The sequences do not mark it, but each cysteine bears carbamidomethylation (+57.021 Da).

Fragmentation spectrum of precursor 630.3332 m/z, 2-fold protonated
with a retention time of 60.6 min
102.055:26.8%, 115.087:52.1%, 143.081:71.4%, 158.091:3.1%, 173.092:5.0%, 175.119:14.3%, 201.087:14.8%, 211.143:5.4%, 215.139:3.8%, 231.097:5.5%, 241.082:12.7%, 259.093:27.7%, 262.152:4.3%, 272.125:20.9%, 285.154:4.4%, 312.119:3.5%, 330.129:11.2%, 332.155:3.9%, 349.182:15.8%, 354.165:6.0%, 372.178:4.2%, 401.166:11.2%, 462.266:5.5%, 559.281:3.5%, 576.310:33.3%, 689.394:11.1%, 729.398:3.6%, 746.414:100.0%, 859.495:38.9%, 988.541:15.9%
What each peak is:
y1	175.119
y2	262.152
y3	349.182
y4	462.266
y5	576.310
y6	689.394
y7	746.414
y8	859.495
y9	988.541
b2	143.081
b3	272.125
b4	401.166
y1-NH3	158.091
y3-NH3	332.155
y5-NH3	559.281
a2	115.087
AE-CO internal	173.092
AE internal	201.087
EE-CO internal	231.097
EE-H2O internal	241.082
EE internal	259.093
GIN internal	285.154
AEE-H2O internal	312.119
AEE internal	330.129
EEL-H2O internal	354.165
EEL internal	372.178
imm(E)	102.055
Likeliest peptide: AAEELGINISSR - confident
Molecular formula: C52H90N16O20 | Monoisotopic mass: 1258.6517 Da | Mass error: +0.1 ppm | Cleavages seen: 10 of 11 | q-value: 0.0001 | Observed mass: 1258.652 Da | Order not fixed by the main ion series: none

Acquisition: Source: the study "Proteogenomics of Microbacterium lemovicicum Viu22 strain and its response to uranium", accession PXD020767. Sample from Microbacterium sp. LEw-1055. Conditions of this sample: strain: Viu22. Peptides were generated by digestion with trypsin. Measured on Q Exactive HF.